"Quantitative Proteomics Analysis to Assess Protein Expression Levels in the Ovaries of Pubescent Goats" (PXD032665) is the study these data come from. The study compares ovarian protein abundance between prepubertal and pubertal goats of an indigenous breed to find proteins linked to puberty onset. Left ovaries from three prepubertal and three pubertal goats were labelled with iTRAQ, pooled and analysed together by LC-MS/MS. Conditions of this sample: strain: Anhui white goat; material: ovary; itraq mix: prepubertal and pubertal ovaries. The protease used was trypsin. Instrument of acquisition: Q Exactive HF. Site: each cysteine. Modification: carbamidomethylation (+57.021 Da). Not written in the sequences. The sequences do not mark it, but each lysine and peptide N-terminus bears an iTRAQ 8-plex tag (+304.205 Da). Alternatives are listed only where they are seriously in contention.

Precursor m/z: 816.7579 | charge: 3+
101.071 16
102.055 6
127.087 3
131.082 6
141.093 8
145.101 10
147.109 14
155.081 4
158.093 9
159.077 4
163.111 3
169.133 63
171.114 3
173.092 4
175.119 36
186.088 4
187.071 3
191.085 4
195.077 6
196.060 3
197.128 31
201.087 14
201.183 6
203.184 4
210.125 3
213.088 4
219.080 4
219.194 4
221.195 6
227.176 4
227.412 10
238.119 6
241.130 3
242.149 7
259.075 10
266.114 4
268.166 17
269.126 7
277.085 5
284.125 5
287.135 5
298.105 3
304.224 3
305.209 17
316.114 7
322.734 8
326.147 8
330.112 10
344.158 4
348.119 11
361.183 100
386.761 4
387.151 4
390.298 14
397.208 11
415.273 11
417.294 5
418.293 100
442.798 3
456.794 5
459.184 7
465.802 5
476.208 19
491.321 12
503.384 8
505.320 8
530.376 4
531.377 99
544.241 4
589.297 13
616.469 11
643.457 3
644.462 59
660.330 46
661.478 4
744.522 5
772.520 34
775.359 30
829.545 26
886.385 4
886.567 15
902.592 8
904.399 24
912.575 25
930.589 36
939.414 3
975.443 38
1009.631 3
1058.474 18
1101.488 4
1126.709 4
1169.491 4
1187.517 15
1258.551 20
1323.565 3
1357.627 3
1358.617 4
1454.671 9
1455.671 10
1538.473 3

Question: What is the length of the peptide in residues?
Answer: The peptide is 20 residues long.

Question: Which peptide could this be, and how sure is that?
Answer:
#1 ILLQGTPVAEM[Oxidation]AEDAIDGER (0.99)

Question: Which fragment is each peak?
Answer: imm. Q = 101.071; imm. E = 102.055; int GT-CO = 131.082; y1-NH3+ = 158.093; int GT = 159.077; int PV-CO = 169.133; int VA = 171.114; int AE-CO = 173.092; y1+ = 175.119; int QG = 186.088; int DA = 187.071; int M[Oxidation]A-CO = 191.085; int PV = 197.128; int AE = 201.087; int M[Oxidation]A = 219.080; int LL = 227.176; int LQ = 242.149; int EM[Oxidation]-H2O = 259.075; int PVA = 268.166; int EM[Oxidation] = 277.085; y2-NH3+ = 287.135; int AED-H2O = 298.105; int AED = 316.114; int AEM[Oxidation]-H2O = 330.112; y3-NH3+ = 344.158; int AEM[Oxidation] = 348.119; y3+ = 361.183; int AEDA = 387.151; a1+ = 390.298; int PVAE = 397.208; b1+ = 418.293; y4-NH3+ = 459.184; y4+ = 476.208; a2+ = 503.384; b2+ = 531.377; int PVAEM[Oxidation] = 544.241; y5+ = 589.297; a3+ = 616.469; b3+ = 644.462; y6+ = 660.330; a4+ = 744.522; b4+ = 772.520; y7+ = 775.359; b5+ = 829.545; y8-H2O+ = 886.385; a6+ = 902.592; y8+ = 904.399; b6-H2O+ = 912.575; b6+ = 930.589; y9+ = 975.443; b7-H2O+ = 1009.631; y10-CH4SO+ = 1058.474; b8+ = 1126.709; y11-CH4SO+ = 1187.517; y12-CH4SO+ = 1258.551; y13-CH4SO+ = 1357.627; y14-CH4SO+ = 1454.671; y14-CH4SO+ 13C = 1455.671

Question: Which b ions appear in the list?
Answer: b1, b2, b3, b4, b5, b6 and b8.

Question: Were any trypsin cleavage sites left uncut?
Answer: No, none.

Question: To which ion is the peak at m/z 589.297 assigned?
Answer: m/z 589.297, ion y5+, the last 5 residues (IDGER), charge 1+.

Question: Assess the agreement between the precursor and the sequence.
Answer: Compared with the calculated m/z (816.7580), the error amounts to -0.1 ppm.